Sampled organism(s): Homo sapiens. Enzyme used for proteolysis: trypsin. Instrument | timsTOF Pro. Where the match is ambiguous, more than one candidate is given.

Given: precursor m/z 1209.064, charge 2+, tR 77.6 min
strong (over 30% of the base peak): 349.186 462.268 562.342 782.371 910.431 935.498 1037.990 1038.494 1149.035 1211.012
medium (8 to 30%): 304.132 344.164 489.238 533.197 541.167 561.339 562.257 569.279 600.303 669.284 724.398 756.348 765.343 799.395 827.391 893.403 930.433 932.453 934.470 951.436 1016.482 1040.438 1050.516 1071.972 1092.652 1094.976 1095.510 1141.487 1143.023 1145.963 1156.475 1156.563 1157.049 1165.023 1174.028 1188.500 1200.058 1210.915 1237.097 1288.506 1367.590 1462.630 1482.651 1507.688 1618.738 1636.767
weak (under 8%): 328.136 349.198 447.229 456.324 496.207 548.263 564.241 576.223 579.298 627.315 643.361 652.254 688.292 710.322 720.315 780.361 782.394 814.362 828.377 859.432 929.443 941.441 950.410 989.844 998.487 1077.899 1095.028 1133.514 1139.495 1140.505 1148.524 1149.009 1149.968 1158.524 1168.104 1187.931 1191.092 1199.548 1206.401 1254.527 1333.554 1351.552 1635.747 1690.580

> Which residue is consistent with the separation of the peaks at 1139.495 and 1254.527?
It works out to 115.032, which fits aspartate (D) (residue mass 115.027).

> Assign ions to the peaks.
{"y3": 349.186, "y4": 462.268, "y5": 561.339, "y6": 724.398, "y8": 935.498, "y9": 1050.516, "y14": 1507.688, "y15": 1635.747, "y19(2+)": 1037.990, "y20(2+)": 1095.028, "b6": 669.284, "b7": 782.371, "b8": 910.431, "b11": 1139.495, "b12": 1254.527, "b13": 1367.590, "b14": 1482.651, "y15-17": 1618.738, "y21-17(2+)": 1143.023, "b6-17": 652.254, "b7-17": 765.343, "b8-17": 893.403, "b9-17": 950.410, "p-18(2+)": 1200.058, "y19(2+)+i": 1038.494, "b11+i": 1140.505}

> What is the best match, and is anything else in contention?
1) DLNPDNLQGGDDLDPNYVLSSR (prob. 0.99)

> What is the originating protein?
Creatine kinase B-type (CKB, P12277), residues 109 to 130.

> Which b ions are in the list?
b6, b7, b8, b11, b12, b13 and b14.

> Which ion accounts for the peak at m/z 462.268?
The signal at m/z 462.268 is annotated y4: the last 4 residues (LSSR), charge 1+.